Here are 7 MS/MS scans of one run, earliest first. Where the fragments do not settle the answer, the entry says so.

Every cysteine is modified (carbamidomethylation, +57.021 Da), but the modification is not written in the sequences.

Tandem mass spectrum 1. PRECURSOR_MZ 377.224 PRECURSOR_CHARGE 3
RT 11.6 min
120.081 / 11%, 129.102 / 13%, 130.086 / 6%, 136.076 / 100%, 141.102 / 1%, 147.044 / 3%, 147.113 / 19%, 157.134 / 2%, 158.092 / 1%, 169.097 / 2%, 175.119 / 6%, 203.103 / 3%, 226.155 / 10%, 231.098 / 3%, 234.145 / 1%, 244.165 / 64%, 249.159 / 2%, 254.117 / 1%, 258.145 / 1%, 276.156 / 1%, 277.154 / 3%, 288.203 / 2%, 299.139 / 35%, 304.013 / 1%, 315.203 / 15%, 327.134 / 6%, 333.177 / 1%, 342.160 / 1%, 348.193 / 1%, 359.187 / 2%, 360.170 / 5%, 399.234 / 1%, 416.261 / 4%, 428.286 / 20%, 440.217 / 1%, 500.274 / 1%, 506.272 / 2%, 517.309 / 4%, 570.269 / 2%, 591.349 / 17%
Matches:
1. IKEEITQLR, 0.90
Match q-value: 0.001 | Species: Homo sapiens | Precursor neutral mass: 1128.650 Da
What each peak is:
120.081 / 11% = unknown, 129.102 / 13% = unknown, 130.086 / 6% = unknown, 136.076 / 100% = unknown, 141.102 / 1% = unknown, 147.044 / 3% = unknown, 147.113 / 19% = unknown, 157.134 / 2% = unknown, 158.092 / 1% = y1-NH3, 169.097 / 2% = unknown, 175.119 / 6% = y1, 203.103 / 3% = unknown, 226.155 / 10% = unknown, 231.098 / 3% = unknown, 234.145 / 1% = unknown, 244.165 / 64% = unknown, 249.159 / 2% = unknown, 254.117 / 1% = unknown, 258.145 / 1% = unknown, 276.156 / 1% = unknown, 277.154 / 3% = unknown, 288.203 / 2% = y2, 299.139 / 35% = unknown, 304.013 / 1% = unknown, 315.203 / 15% = unknown, 327.134 / 6% = unknown, 333.177 / 1% = unknown, 342.160 / 1% = unknown, 348.193 / 1% = unknown, 359.187 / 2% = unknown, 360.170 / 5% = unknown, 399.234 / 1% = y3-NH3, 416.261 / 4% = y3, 428.286 / 20% = unknown, 440.217 / 1% = unknown, 500.274 / 1% = b4, 506.272 / 2% = unknown, 517.309 / 4% = y4, 570.269 / 2% = unknown, 591.349 / 17% = unknown

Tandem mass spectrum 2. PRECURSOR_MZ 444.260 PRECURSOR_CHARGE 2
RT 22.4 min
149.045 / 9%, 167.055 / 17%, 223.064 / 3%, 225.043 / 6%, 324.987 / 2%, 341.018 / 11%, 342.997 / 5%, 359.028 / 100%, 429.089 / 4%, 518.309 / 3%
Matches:
1. QQIPVFR, 0.60
Precursor neutral mass: 886.505 Da
What each peak is:
149.045 / 9% = unknown, 167.055 / 17% = unknown, 223.064 / 3% = unknown, 225.043 / 6% = unknown, 324.987 / 2% = unknown, 341.018 / 11% = unknown, 342.997 / 5% = unknown, 359.028 / 100% = unknown, 429.089 / 4% = unknown, 518.309 / 3% = y4

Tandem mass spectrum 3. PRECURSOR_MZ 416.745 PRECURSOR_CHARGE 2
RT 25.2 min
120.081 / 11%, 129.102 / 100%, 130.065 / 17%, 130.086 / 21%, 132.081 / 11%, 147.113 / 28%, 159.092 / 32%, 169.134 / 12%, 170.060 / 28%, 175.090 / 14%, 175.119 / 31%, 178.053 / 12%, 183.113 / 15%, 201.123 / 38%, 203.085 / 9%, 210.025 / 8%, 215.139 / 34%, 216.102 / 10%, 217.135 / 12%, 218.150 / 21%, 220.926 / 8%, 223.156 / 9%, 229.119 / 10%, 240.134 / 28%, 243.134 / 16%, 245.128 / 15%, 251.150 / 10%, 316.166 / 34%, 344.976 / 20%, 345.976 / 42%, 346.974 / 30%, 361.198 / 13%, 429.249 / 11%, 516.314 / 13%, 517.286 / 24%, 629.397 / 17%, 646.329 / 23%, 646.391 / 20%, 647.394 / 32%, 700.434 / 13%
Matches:
1. MALVLER at M+1, 0.35
2. ITASEALK, 0.30
More than one sequence is compatible with the scan.
Precursor neutral mass: 831.475 Da (M+1 peak)
What each peak is for the leading candidate:
120.081 / 11% = unknown, 129.102 / 100% = unknown, 130.065 / 17% = unknown, 130.086 / 21% = unknown, 132.081 / 11% = unknown, 147.113 / 28% = unknown, 159.092 / 32% = unknown, 169.134 / 12% = unknown, 170.060 / 28% = unknown, 175.090 / 14% = a2, 175.119 / 31% = y1, 178.053 / 12% = unknown, 183.113 / 15% = unknown, 201.123 / 38% = unknown, 203.085 / 9% = b2, 210.025 / 8% = unknown, 215.139 / 34% = unknown, 216.102 / 10% = unknown, 217.135 / 12% = unknown, 218.150 / 21% = unknown, 220.926 / 8% = unknown, 223.156 / 9% = unknown, 229.119 / 10% = unknown, 240.134 / 28% = unknown, 243.134 / 16% = unknown, 245.128 / 15% = unknown, 251.150 / 10% = unknown, 316.166 / 34% = b3, 344.976 / 20% = unknown, 345.976 / 42% = unknown, 346.974 / 30% = unknown, 361.198 / 13% = unknown, 429.249 / 11% = unknown, 516.314 / 13% = y4, 517.286 / 24% = unknown, 629.397 / 17% = y5, 646.329 / 23% = unknown, 646.391 / 20% = unknown, 647.394 / 32% = unknown, 700.434 / 13% = y6

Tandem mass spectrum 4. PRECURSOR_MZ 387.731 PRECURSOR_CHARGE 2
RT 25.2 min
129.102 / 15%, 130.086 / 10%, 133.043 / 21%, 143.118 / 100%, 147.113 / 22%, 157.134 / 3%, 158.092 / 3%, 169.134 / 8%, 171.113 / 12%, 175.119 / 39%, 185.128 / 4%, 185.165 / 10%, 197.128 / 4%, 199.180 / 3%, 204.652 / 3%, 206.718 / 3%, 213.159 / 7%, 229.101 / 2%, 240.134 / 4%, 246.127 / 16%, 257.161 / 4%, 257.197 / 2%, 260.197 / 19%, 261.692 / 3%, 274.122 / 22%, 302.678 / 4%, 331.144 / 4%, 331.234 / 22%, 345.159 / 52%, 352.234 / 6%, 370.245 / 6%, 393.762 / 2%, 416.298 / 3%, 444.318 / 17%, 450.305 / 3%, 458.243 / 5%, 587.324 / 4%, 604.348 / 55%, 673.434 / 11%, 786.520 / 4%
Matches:
1. GLCLALK, 0.99
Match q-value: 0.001 | Species: Homo sapiens | Precursor neutral mass: 773.447 Da
What each peak is:
129.102 / 15% = y1-H2O, 130.086 / 10% = y1-NH3, 133.043 / 21% = immonium C(cam), 143.118 / 100% = a2, 147.113 / 22% = y1, 157.134 / 3% = internal LA-CO, 158.092 / 3% = unknown, 169.134 / 8% = unknown, 171.113 / 12% = b2, 175.119 / 39% = unknown, 185.128 / 4% = internal LA, 185.165 / 10% = unknown, 197.128 / 4% = unknown, 199.180 / 3% = unknown, 204.652 / 3% = unknown, 206.718 / 3% = unknown, 213.159 / 7% = unknown, 229.101 / 2% = unknown, 240.134 / 4% = unknown, 246.127 / 16% = internal LC-CO, 257.161 / 4% = unknown, 257.197 / 2% = unknown, 260.197 / 19% = y2, 261.692 / 3% = unknown, 274.122 / 22% = internal LC, 302.678 / 4% = y5++, 331.144 / 4% = b3, 331.234 / 22% = y3, 345.159 / 52% = internal CLA, 352.234 / 6% = unknown, 370.245 / 6% = unknown, 393.762 / 2% = unknown, 416.298 / 3% = unknown, 444.318 / 17% = y4, 450.305 / 3% = unknown, 458.243 / 5% = internal LCLA, 587.324 / 4% = y5-NH3, 604.348 / 55% = y5, 673.434 / 11% = unknown, 786.520 / 4% = unknown

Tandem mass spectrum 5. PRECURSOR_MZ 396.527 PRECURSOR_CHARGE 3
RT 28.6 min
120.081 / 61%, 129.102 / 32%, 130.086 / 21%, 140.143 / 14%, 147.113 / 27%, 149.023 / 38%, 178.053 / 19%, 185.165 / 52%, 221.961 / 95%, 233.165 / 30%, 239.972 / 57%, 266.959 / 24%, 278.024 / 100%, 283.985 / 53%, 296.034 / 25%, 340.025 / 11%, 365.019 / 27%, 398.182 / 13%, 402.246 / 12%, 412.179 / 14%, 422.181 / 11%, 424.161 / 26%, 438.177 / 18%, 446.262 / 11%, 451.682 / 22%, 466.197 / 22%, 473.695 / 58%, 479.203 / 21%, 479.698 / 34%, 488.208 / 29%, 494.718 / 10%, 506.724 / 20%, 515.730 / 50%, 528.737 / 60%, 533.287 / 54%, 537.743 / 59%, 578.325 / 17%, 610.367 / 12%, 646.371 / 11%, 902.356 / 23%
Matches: no confident match
Precursor neutral mass: 1186.559 Da

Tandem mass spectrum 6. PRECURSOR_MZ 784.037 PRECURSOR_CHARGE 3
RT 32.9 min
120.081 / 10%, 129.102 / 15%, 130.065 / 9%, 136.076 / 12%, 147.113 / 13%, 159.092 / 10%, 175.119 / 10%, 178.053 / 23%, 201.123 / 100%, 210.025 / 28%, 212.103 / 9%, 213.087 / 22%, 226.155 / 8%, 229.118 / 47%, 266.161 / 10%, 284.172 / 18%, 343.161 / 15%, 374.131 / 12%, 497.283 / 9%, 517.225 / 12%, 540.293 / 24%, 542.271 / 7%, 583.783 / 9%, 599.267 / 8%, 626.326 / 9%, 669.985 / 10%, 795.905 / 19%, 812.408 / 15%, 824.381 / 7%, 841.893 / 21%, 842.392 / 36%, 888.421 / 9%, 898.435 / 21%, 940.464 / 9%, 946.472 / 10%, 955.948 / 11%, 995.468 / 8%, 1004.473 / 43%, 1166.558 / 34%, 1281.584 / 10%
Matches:
1. DLNPDIGTDKDPEQWENVHK, 0.99
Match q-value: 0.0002 | Species: Homo sapiens | Precursor neutral mass: 2349.089 Da
What each peak is:
120.081 / 10% = unknown, 129.102 / 15% = y1-H2O, 130.065 / 9% = unknown, 136.076 / 12% = unknown, 147.113 / 13% = y1, 159.092 / 10% = immonium W, 175.119 / 10% = unknown, 178.053 / 23% = unknown, 201.123 / 100% = a2, 210.025 / 28% = unknown, 212.103 / 9% = internal NP, 213.087 / 22% = internal PD, 226.155 / 8% = unknown, 229.118 / 47% = b2, 266.161 / 10% = y2-H2O, 284.172 / 18% = y2, 343.161 / 15% = b3, 374.131 / 12% = unknown, 497.283 / 9% = y4, 517.225 / 12% = unknown, 540.293 / 24% = unknown, 542.271 / 7% = unknown, 583.783 / 9% = y9++, 599.267 / 8% = internal PDIGTD, 626.326 / 9% = y5, 669.985 / 10% = y17+++, 795.905 / 19% = unknown, 812.408 / 15% = y6, 824.381 / 7% = unknown, 841.893 / 21% = y14++, 842.392 / 36% = y14++ M+1, 888.421 / 9% = unknown, 898.435 / 21% = y15++, 940.464 / 9% = y7, 946.472 / 10% = unknown, 955.948 / 11% = y16++, 995.468 / 8% = y17-H2O++, 1004.473 / 43% = y17++, 1166.558 / 34% = y9, 1281.584 / 10% = unknown

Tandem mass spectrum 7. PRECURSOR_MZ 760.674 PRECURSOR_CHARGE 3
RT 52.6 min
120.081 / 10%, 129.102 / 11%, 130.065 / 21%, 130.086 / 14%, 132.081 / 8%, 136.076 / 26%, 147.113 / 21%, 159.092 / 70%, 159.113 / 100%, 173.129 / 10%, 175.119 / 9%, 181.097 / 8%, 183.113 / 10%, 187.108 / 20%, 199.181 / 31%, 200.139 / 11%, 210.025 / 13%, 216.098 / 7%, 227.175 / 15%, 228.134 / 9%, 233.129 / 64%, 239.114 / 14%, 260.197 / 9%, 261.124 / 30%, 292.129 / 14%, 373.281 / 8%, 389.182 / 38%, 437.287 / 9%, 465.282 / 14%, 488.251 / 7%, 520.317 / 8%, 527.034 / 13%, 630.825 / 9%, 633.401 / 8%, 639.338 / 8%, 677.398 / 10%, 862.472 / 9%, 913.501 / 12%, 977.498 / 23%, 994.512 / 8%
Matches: no reliable match
Precursor neutral mass: 2279.000 Da

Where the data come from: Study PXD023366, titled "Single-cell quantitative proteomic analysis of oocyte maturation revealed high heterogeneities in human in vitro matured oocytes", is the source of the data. Sample source (organism): Homo sapiens. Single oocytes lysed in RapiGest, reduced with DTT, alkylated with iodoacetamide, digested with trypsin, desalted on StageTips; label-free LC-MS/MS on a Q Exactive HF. For digestion, trypsin was used. Mass spectrometer Q Exactive HF, fragmentation HCD.